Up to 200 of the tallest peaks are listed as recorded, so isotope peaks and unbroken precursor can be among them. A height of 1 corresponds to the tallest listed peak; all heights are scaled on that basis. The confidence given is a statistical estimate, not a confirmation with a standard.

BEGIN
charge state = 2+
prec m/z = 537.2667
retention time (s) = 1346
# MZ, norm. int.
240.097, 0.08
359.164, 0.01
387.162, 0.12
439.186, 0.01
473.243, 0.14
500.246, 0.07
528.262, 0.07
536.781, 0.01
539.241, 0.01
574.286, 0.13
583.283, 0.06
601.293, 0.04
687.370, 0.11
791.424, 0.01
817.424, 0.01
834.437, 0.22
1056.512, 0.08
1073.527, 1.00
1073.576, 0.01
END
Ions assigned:
- 240.097: b2
- 359.164: y3-NH3
- 387.162: b3
- 473.243: y4
- 500.246: b4
- 528.262: precursor-H2O++
- 574.286: y5
- 583.283: b5-H2O
- 601.293: b5
- 687.370: y6
- 834.437: y7
- 1073.527: precursor
Rank 1: QE[-18.0106]FLTPSNR
Estimated confidence: probable, 90%
Also possible: -
Theoretical neutral mass: 1072.5302 Da
Cleavages seen: 4 of 8

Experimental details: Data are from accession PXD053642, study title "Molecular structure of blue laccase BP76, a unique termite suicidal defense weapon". This sample is of Neocapritermes taracua origin. The study determines the structure of the native blue laccase BP76 that termite workers store externally for suicidal colony defence. A single LC-MS/MS run of digested purified protein was used to characterise the modification product of a K189–C292 crosslink and to confirm suspected sequence mutations. Sample details: material: purified blue laccase BP76 protein; extract: LysC and trypsin digest. Protein cleavage by trypsin. Mass spectrometer: timsTOF SCP.